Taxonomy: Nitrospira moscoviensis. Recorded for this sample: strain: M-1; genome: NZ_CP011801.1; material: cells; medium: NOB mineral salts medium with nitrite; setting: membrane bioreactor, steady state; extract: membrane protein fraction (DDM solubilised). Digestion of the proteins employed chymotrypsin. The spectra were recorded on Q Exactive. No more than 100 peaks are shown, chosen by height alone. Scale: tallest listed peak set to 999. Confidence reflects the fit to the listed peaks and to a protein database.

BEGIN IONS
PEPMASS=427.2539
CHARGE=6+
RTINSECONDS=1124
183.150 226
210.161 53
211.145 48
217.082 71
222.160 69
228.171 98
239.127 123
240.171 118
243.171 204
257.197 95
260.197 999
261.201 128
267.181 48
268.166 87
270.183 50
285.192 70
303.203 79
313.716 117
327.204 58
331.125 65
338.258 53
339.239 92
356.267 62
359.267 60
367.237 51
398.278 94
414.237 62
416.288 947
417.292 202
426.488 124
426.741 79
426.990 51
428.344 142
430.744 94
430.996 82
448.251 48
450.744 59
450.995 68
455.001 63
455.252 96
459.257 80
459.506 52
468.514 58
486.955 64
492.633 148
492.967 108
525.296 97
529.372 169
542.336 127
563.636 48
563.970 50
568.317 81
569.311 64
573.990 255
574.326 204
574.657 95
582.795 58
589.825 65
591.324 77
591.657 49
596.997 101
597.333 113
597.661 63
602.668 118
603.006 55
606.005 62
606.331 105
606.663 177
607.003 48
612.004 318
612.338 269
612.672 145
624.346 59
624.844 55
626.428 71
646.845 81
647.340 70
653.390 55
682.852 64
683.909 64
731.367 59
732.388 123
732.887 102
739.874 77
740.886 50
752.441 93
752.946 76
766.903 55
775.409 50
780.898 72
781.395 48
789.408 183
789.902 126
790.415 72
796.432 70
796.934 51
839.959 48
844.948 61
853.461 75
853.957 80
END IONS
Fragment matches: 260.197 y2, 359.267 y3, 416.288 y4, 529.372 y5, 626.428 y6, 313.716 y6++, 257.197 b2, 356.267 b3, 542.336 b5, 683.909 b12++, 752.441 b13++, 573.990 b15+++, 612.004 b16+++, 243.171 y2-NH3, 398.278 y4-H2O, 240.171 b2-NH3, 338.258 b3-H2O, 339.239 b3-NH3, 327.204 b6-NH3++, 183.150 int(PI-CO), 211.145 int(PI), 217.082 int(TD), 228.171 int(KV), 268.166 int(PIG), 270.183 int(IGV), 285.192 int(GVK), 331.125 int(TDN), 367.237 int(VPIG), 414.237 int(KVAD), 261.201 y2 13C, 417.292 y4 13C, 574.326 b15+++ 13C, 574.657 b15+++ 13C2, 612.338 b16+++ 13C, 612.672 b16+++ 13C2, 752.946 b13++ 13C
Potential peptides:
1. KKVADKQIRIEGHTDNVPIGVKL (prob. 99%)
Modified residues: none | Precursor mass error: +3.6 ppm | Bonds covered: 12 of 22 | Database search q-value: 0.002 | Protein match: OmpA-like domain-containing protein (NITMOv2_2507, A0A0K2GD97) | Measured neutral mass: 2557.480 Da | Residues whose order the peaks leave open: A4-D5, K6-G12, T14-D15, K22-L23